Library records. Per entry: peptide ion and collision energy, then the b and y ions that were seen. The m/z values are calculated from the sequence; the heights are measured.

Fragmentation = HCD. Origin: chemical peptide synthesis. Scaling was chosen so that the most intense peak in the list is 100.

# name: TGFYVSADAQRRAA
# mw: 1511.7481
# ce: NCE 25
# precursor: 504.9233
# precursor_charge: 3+
Peak,m/z (Th),RelativeIntensity,ion
1,159.076,13,b(2)
2,306.145,15,b(3)
3,336.699,6,y(6) 2+
4,429.731,3,y(8) 2+
5,469.208,3,b(4)
6,473.247,34,y(9) 2+
7,522.781,65,y(10) 2+
8,568.277,1,b(5)
9,604.313,100,y(11) 2+
10,677.847,41,y(12) 2+
11,706.357,28,y(13) 2+
//

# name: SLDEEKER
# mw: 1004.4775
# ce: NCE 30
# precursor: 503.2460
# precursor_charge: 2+
Peak,m/z (Th),RelativeIntensity,ion
1,175.119,10,y(1)
2,201.123,23,b(2)
3,281.153,1,y(4) 2+
4,304.162,5,y(2)
5,316.150,10,b(3)
6,345.674,3,y(5) 2+
7,403.188,35,y(6) 2+
8,432.257,12,y(3)
9,445.193,2,b(4)
10,459.730,18,y(7) 2+
11,561.299,18,y(4)
12,574.235,1,b(5)
13,690.342,24,y(5)
14,805.369,100,y(6)
15,831.373,2,b(7)
16,918.453,2,y(7)
//

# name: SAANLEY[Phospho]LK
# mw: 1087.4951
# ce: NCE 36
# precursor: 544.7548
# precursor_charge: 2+
Peak,m/z (Th),RelativeIntensity,ion
1,147.113,15,y(1)
2,159.076,100,b(2)
3,230.114,18,b(3)
4,260.197,16,y(2)
5,344.156,7,b(4)
6,373.180,3,y(5) 2+
7,457.241,3,b(5)
8,503.227,68,y(3)
9,632.269,61,y(4)
10,745.353,50,y(5)
11,859.396,31,y(6)
12,930.433,31,y(7)
//

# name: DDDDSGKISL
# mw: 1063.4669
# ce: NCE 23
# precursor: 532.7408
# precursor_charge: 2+
Peak,m/z (Th),RelativeIntensity,ion
1,132.102,69,y(1)
2,219.134,100,y(2)
3,231.061,84,b(2)
4,332.218,25,y(3)
5,346.088,41,b(3)
6,461.115,31,b(4)
7,517.334,41,y(5)
8,548.147,19,b(5)
9,604.366,69,y(6)
10,719.393,47,y(7)
11,733.263,22,b(7)
12,834.420,97,y(8)
13,846.348,78,b(8)
14,933.380,62,b(9)
//

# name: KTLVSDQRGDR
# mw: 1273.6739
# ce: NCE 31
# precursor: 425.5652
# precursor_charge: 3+
Peak,m/z (Th),RelativeIntensity,ion
1,175.119,14,y(1)
2,230.150,2,b(2)
3,316.167,74,y(5) 2+
4,347.167,4,y(3)
5,417.197,7,y(7) 2+
6,442.302,1,b(4)
7,466.731,20,y(8) 2+
8,523.273,50,y(9) 2+
9,573.797,100,y(10) 2+
10,644.361,6,b(6)
//

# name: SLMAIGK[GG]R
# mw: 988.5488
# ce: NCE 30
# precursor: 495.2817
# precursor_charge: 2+
Peak,m/z (Th),RelativeIntensity,ion
1,175.119,10,y(1)
2,201.123,59,b(2)
3,294.185,5,y(4) 2+
4,329.703,2,y(5) 2+
5,332.164,25,b(3)
6,395.224,16,y(6) 2+
7,403.201,15,b(4)
8,417.257,5,y(2)
9,474.278,70,y(3)
10,587.362,72,y(4)
11,658.399,100,y(5)
12,789.440,96,y(6)
//